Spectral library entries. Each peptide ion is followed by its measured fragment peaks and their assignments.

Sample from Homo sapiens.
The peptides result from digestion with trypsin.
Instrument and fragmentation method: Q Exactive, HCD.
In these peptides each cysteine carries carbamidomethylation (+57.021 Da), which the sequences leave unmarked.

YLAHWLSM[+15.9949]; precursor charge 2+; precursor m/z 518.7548
Masse 110.072 Int. 0.24 <immonium H>, Masse 120.082 Int. 0.18, Masse 129.103 Int. 0.14, Masse 130.065 Int. 0.05, Masse 130.087 Int. 0.08, Masse 136.076 Int. 1.00 <immonium Y>,
Masse 147.113 Int. 0.13, Masse 149.028 Int. 0.06, Masse 159.093 Int. 0.07 <immonium W>, Masse 166.054 Int. 0.57 <y1>, Masse 171.077 Int. 0.26, Masse 175.120 Int. 0.07,
Masse 181.109 Int. 0.04 <internal-AH-28>, Masse 183.150 Int. 0.05, Masse 189.088 Int. 0.25 <y2-64>, Masse 199.181 Int. 0.26, Masse 201.124 Int. 0.25 <internal-LS>, Masse 209.104 Int. 0.19 <internal-AH>,
Masse 227.177 Int. 0.06, Masse 229.118 Int. 0.05, Masse 235.076 Int. 0.09 <y2-18>, Masse 249.160 Int. 0.42 <a2>, Masse 253.086 Int. 0.49 <y2>, Masse 272.175 Int. 0.06,
Masse 277.155 Int. 0.09 <b2>, Masse 284.126 Int. 0.05, Masse 285.134 Int. 0.04, Masse 296.154 Int. 0.04, Masse 299.061 Int. 0.05, Masse 300.405 Int. 0.04,
Masse 322.189 Int. 0.09 <internal-LAH>, Masse 324.146 Int. 0.08 <internal-HW>, Masse 378.715 Int. 0.05, Masse 395.183 Int. 0.29 <internal-AHW>, Masse 419.225 Int. 0.04, Masse 431.242 Int. 0.06,
Masse 437.228 Int. 0.05 <internal-HWL>, Masse 457.258 Int. 0.09 <a4>, Masse 464.750 Int. 0.05, Masse 480.274 Int. 0.07, Masse 485.252 Int. 0.16 <b4>, Masse 486.733 Int. 0.05,
Masse 504.271 Int. 0.06, Masse 508.267 Int. 0.18 <internal-LAHW>, Masse 513.277 Int. 0.13, Masse 552.253 Int. 0.07 <y4>, Masse 577.290 Int. 0.05, Masse 595.305 Int. 0.08,
Masse 621.350 Int. 0.06, Masse 643.334 Int. 0.14 <a5>, Masse 671.330 Int. 0.19 <b5>, Masse 696.346 Int. 0.04 <y6-64>, Masse 730.385 Int. 0.04, Masse 744.352 Int. 0.08,
Masse 756.422 Int. 0.04 <a6>, Masse 760.346 Int. 0.11 <y6>, Masse 784.417 Int. 0.12 <b6>, Masse 808.351 Int. 0.07, Masse 831.433 Int. 0.04, Masse 853.440 Int. 0.05 <b7-18>,
Masse 871.446 Int. 0.04 <b7>, Masse 873.428 Int. 0.04 <y7>, Masse 928.493 Int. 0.07, Masse 1025.550 Int. 0.10
Assignment confidence: 99%

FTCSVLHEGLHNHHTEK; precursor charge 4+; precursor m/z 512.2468
Masse 110.072 Int. 0.31 <immonium H>, Masse 119.082 Int. 0.14, Masse 120.081 Int. 1.00 <immonium F>, Masse 129.066 Int. 0.04, Masse 129.103 Int. 0.10 <y1-18>, Masse 130.087 Int. 0.08 <y1-17>,
Masse 133.043 Int. 0.09 <immonium C(cam)>, Masse 136.076 Int. 0.04, Masse 140.071 Int. 0.03, Masse 147.113 Int. 0.11 <y1>, Masse 157.061 Int. 0.03, Masse 159.091 Int. 0.03,
Masse 159.113 Int. 0.06 <internal-SV-28>, Masse 171.077 Int. 0.03, Masse 176.108 Int. 0.28, Masse 186.092 Int. 0.06, Masse 187.109 Int. 0.03 <internal-SV>, Masse 216.099 Int. 0.03,
Masse 220.076 Int. 0.05 <internal-CS-28>, Masse 221.129 Int. 0.23 <a2>, Masse 227.049 Int. 0.03, Masse 230.060 Int. 0.03 <internal-CS-18>, Masse 234.092 Int. 0.03 <internal-TC-28>, Masse 239.115 Int. 0.05 <internal-HT>,
Masse 240.098 Int. 0.06, Masse 248.070 Int. 0.05 <internal-CS>, Masse 249.124 Int. 0.06 <b2>, Masse 251.151 Int. 0.06 <internal-LH>, Masse 258.145 Int. 0.05 <y2-18>, Masse 262.086 Int. 0.07 <internal-TC>,
Masse 267.109 Int. 0.05 <internal-HE>, Masse 273.120 Int. 0.03, Masse 275.126 Int. 0.03 <internal-HH>, Masse 276.157 Int. 0.04 <y2>, Masse 329.128 Int. 0.07 <internal-CSV-18>, Masse 331.106 Int. 0.03 <internal-TCS-18>,
Masse 347.139 Int. 0.05 <internal-CSV>, Masse 349.116 Int. 0.04 <internal-TCS>, Masse 377.204 Int. 0.09 <y3>, Masse 446.884 Int. 0.03 <y11^3>, Masse 451.716 Int. 0.03 <y7^2>, Masse 496.254 Int. 0.04 <y4-18>,
Masse 514.264 Int. 0.08 <y4>, Masse 536.768 Int. 0.03 <y9^2>, Masse 588.273 Int. 0.03, Masse 592.285 Int. 0.04 <y10-18^2>, Masse 593.950 Int. 0.03, Masse 594.281 Int. 0.05,
Masse 597.277 Int. 0.04, Masse 599.954 Int. 0.07 <y15^3>, Masse 651.323 Int. 0.06 <y5>, Masse 652.315 Int. 0.04, Masse 660.814 Int. 0.04 <y11-18^2>, Masse 661.313 Int. 0.06 <y11-17^2>,
Masse 669.821 Int. 0.15 <y11^2>, Masse 717.853 Int. 0.03 <y12-17^2>, Masse 726.363 Int. 0.11 <y12^2>, Masse 765.364 Int. 0.05 <y6>, Masse 775.897 Int. 0.05 <y13^2>, Masse 810.404 Int. 0.03 <y14-18^2>,
Masse 819.413 Int. 0.11 <y14^2>, Masse 902.429 Int. 0.04 <y7>, Masse 1072.532 Int. 0.04 <y9>, Masse 1201.573 Int. 0.04 <y10>
Assignment confidence: 99%

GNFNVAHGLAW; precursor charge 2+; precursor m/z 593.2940
Masse 110.072 Int. 0.16 <immonium H>, Masse 120.082 Int. 0.55 <immonium F>, Masse 127.051 Int. 0.12, Masse 129.103 Int. 0.04, Masse 130.066 Int. 0.05, Masse 132.082 Int. 0.05,
Masse 144.079 Int. 0.03 <a2>, Masse 146.061 Int. 0.10, Masse 147.114 Int. 0.05, Masse 155.046 Int. 0.11 <b2-17>, Masse 159.092 Int. 0.26 <immonium W>, Masse 172.072 Int. 0.26 <b2>,
Masse 187.088 Int. 0.03 <y1-18>, Masse 188.071 Int. 1.00, Masse 195.089 Int. 0.06 <internal-HG>, Masse 205.098 Int. 0.48 <y1>, Masse 207.113 Int. 0.04, Masse 209.104 Int. 0.07 <internal-AH>,
Masse 217.099 Int. 0.04, Masse 221.104 Int. 0.04, Masse 226.120 Int. 0.03, Masse 233.166 Int. 0.04, Masse 234.125 Int. 0.04 <internal-NF-28>, Masse 262.119 Int. 0.08 <internal-NF>,
Masse 266.126 Int. 0.07 <internal-AHG>, Masse 274.120 Int. 0.07, Masse 276.135 Int. 0.19 <y2>, Masse 290.163 Int. 0.03, Masse 302.114 Int. 0.03 <b3-17>, Masse 308.173 Int. 0.10 <internal-VAH>,
Masse 319.141 Int. 0.04 <b3>, Masse 351.217 Int. 0.06, Masse 371.137 Int. 0.06, Masse 373.211 Int. 0.06, Masse 379.210 Int. 0.14 <internal-AHGL>, Masse 416.157 Int. 0.03 <b4-17>,
Masse 422.217 Int. 0.03 <internal-NVAH>, Masse 424.708 Int. 0.04, Masse 450.244 Int. 0.09, Masse 478.276 Int. 0.03, Masse 479.236 Int. 0.04, Masse 515.226 Int. 0.03 <b5-17>,
Masse 532.250 Int. 0.03 <b5>, Masse 549.315 Int. 0.04, Masse 583.300 Int. 0.09 <y5>, Masse 626.307 Int. 0.03, Masse 654.338 Int. 0.06 <y6>, Masse 663.361 Int. 0.04,
Masse 723.321 Int. 0.03 <b7-17>, Masse 739.391 Int. 0.04, Masse 740.360 Int. 0.04 <b7>, Masse 753.400 Int. 0.04 <y7>, Masse 780.349 Int. 0.06 <b8-17>, Masse 797.374 Int. 0.10 <b8>,
Masse 810.424 Int. 0.05, Masse 865.431 Int. 0.03, Masse 867.455 Int. 0.06 <y8>, Masse 882.466 Int. 0.08 <a9>, Masse 893.434 Int. 0.06 <b9-17>, Masse 910.459 Int. 0.12 <b9>,
Masse 953.491 Int. 0.03, Masse 964.468 Int. 0.04 <b10-17>, Masse 981.496 Int. 0.09 <b10>, Masse 982.485 Int. 0.04
Assignment confidence: 99%

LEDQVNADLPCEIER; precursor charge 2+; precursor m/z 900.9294
Masse 133.061 Int. 0.03, Masse 175.120 Int. 0.13 <y1>, Masse 183.114 Int. 0.04, Masse 183.150 Int. 0.04, Masse 200.140 Int. 0.03 <internal-QV-28>, Masse 215.140 Int. 0.17 <a2>,
Masse 227.067 Int. 0.04, Masse 228.135 Int. 0.04 <internal-QV>, Masse 243.134 Int. 0.31 <b2>, Masse 244.094 Int. 0.26 <internal-DQ>, Masse 244.167 Int. 0.05, Masse 246.156 Int. 0.05,
Masse 268.167 Int. 0.02, Masse 298.140 Int. 0.03, Masse 301.116 Int. 0.02 <internal-NAD>, Masse 304.160 Int. 0.09 <y2>, Masse 325.152 Int. 0.04, Masse 343.162 Int. 0.10 <internal-DQV>,
Masse 355.125 Int. 0.08 <internal-EDQ-18>, Masse 358.162 Int. 0.15 <b3>, Masse 373.136 Int. 0.12 <internal-EDQ>, Masse 375.188 Int. 0.17, Masse 401.131 Int. 0.03, Masse 403.234 Int. 0.03,
Masse 409.175 Int. 0.03, Masse 417.248 Int. 0.09 <y3>, Masse 431.230 Int. 0.06, Masse 437.171 Int. 0.02, Masse 440.180 Int. 0.02, Masse 454.194 Int. 0.04,
Masse 456.249 Int. 0.02, Masse 458.227 Int. 0.05 <a4>, Masse 469.195 Int. 0.03 <b4-17>, Masse 472.204 Int. 0.08 <internal-EDQV>, Masse 486.221 Int. 0.21 <b4>, Masse 500.216 Int. 0.03 <internal-LPCE>,
Masse 511.220 Int. 0.02, Masse 528.238 Int. 0.03, Masse 540.270 Int. 0.06, Masse 543.264 Int. 0.04, Masse 544.313 Int. 0.04, Masse 546.294 Int. 0.04 <y4>,
Masse 557.295 Int. 0.09 <a5>, Masse 567.278 Int. 0.03 <b5-18>, Masse 568.265 Int. 0.04 <b5-17>, Masse 585.291 Int. 0.12 <b5>, Masse 645.363 Int. 0.03, Masse 654.305 Int. 0.03,
Masse 682.307 Int. 0.03 <b6-17>, Masse 706.320 Int. 0.04 <y5>, Masse 753.338 Int. 0.03 <b7-17>, Masse 770.372 Int. 0.05 <b7>, Masse 786.345 Int. 0.04 <y6-17>, Masse 803.375 Int. 1.00 <y6>,
Masse 885.402 Int. 0.04 <b8>, Masse 916.459 Int. 0.50 <y7>, Masse 1031.486 Int. 0.42 <y8>, Masse 1102.523 Int. 0.29 <y9>, Masse 1199.543 Int. 0.08 <y10-17>, Masse 1216.566 Int. 0.84 <y10>,
Masse 1227.526 Int. 0.03, Masse 1315.636 Int. 0.26 <y11>, Masse 1426.671 Int. 0.02 <y12-17>, Masse 1558.721 Int. 0.05 <y13>
Assignment confidence: 99%